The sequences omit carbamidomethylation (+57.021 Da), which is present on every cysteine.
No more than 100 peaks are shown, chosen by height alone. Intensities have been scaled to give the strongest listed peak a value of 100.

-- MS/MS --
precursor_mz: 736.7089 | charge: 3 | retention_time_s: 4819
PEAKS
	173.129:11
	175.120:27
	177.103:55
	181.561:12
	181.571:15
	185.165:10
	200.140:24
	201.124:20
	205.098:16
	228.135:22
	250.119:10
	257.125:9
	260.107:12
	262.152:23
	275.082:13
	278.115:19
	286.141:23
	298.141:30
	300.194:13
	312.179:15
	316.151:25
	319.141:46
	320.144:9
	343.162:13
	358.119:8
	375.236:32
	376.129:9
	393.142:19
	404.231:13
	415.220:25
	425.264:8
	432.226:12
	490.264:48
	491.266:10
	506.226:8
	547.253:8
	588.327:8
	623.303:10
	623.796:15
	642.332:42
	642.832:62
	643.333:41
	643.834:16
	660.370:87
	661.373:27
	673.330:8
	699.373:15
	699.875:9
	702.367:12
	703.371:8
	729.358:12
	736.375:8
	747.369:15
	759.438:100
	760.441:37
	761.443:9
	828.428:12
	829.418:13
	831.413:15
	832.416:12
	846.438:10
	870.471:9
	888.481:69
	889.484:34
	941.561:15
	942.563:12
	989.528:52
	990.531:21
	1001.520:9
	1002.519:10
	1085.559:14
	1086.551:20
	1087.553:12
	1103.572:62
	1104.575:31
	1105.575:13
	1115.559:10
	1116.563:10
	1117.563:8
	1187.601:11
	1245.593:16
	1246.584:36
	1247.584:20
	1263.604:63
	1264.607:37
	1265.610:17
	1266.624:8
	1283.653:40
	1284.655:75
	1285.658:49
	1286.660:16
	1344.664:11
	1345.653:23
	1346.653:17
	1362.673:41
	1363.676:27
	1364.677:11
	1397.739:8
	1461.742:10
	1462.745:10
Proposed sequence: GFNIDSLVVCNTEVK(ac)DLSR
Probability correct: 99%
Modified residues: acetylation on K15
Formula: C94H154N26O33S
Share of listed intensity explained: 71%
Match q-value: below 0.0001
Measured neutral mass: 2207.105 Da
Fragment ions: 173.129 is int SL-CO; 175.120 is y1; 177.103 is a2; 200.140 is int NI-CO; 201.124 is int SL; 205.098 is b2; 228.135 is int NI; 260.107 is int VC; 262.152 is y2; 275.082 is int CN; 286.141 is int K(ac)D; 298.141 is int IDS-H2O; 300.194 is int SLV; 316.151 is int IDS; 319.141 is b3; 320.144 is b3 13C; 343.162 is int NID; 358.119 is int CNT-H2O; 375.236 is y3; 376.129 is int CNT; 404.231 is a4; 415.220 is int DSLV; 432.226 is b4; 490.264 is y4; 491.266 is y4 13C; 547.253 is b5; 623.303 is y10-H2O^2; 623.796 is y10-NH3^2; 660.370 is y5; 661.373 is y5 13C; 673.330 is y11-NH3^2; 729.358 is b7-H2O; 747.369 is b7; 759.438 is y6; 760.441 is y6 13C; 761.443 is y6 13C2; 828.428 is b8-H2O; 829.418 is b8-NH3; 846.438 is b8; 870.471 is y7-H2O; 888.481 is y7; 889.484 is y7 13C; 989.528 is y8; 990.531 is y8 13C; 1002.519 is y17^2; 1085.559 is y9-H2O; 1086.551 is y9-NH3; 1087.553 is y9-NH3 13C; 1103.572 is y9; 1104.575 is y9 13C; 1105.575 is y9 13C2; 1245.593 is y10-H2O; 1246.584 is y10-NH3; 1247.584 is y10-NH3 13C; 1263.604 is y10; 1264.607 is y10 13C; 1265.610 is y10 13C2; 1266.624 is y10 13C3; 1344.664 is y11-H2O; 1345.653 is y11-NH3; 1346.653 is y11-NH3 13C; 1362.673 is y11; 1363.676 is y11 13C; 1364.677 is y11 13C2; 1461.742 is y12; 1462.745 is y12 13C

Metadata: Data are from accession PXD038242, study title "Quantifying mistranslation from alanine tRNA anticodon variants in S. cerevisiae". The specimen is from Saccharomyces cerevisiae. Sample conditions: material: cells; medium: medium lacking leucine and uracil. The enzyme used for digestion was trypsin. Measured on Orbitrap Eclipse (HCD).